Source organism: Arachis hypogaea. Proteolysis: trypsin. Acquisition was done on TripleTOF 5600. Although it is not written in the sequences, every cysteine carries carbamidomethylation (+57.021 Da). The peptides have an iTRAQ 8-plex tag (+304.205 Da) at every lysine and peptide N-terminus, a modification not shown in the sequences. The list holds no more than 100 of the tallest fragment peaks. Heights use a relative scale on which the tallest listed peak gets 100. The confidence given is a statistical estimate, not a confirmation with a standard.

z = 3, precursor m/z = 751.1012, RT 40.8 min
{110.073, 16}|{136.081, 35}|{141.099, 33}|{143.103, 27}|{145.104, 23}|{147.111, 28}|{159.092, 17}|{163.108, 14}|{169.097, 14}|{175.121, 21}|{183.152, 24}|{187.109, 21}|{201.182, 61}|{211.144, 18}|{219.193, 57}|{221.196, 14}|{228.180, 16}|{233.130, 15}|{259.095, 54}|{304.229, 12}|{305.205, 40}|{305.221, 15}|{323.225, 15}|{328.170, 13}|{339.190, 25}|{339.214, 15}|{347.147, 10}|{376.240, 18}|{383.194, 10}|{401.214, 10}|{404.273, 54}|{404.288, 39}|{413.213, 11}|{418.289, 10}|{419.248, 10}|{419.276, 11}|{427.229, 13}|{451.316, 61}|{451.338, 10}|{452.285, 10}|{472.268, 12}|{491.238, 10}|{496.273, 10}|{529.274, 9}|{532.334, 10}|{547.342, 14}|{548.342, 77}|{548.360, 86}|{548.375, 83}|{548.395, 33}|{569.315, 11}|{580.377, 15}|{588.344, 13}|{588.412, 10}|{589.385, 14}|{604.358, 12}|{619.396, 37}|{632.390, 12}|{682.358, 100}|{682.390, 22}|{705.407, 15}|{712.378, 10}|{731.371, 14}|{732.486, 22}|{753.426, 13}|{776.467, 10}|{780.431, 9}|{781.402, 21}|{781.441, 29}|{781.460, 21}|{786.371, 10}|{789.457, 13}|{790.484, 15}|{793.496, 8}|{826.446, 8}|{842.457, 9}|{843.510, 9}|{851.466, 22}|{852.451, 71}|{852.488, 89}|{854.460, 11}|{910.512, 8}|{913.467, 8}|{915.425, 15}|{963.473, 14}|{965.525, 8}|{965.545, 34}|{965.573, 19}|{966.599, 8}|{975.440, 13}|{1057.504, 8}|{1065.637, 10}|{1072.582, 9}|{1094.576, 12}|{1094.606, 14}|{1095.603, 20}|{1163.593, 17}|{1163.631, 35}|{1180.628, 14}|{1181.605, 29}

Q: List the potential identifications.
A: {"VYDVAIESPLQLAPK": "99%"}

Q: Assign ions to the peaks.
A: 404.288 -> b1; 451.316 -> y1; 452.285 -> internal-PLQL; 548.375 -> y2; 619.396 -> y3; 682.358 -> b3; 732.486 -> y4; 776.467 -> y12-H2O^2+; 781.441 -> b4; 843.510 -> y5-NH3; 852.488 -> b5; 965.573 -> b6; 1094.606 -> b7; 1163.631 -> b8-H2O

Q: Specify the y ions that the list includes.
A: y1, y2, y3 and y4.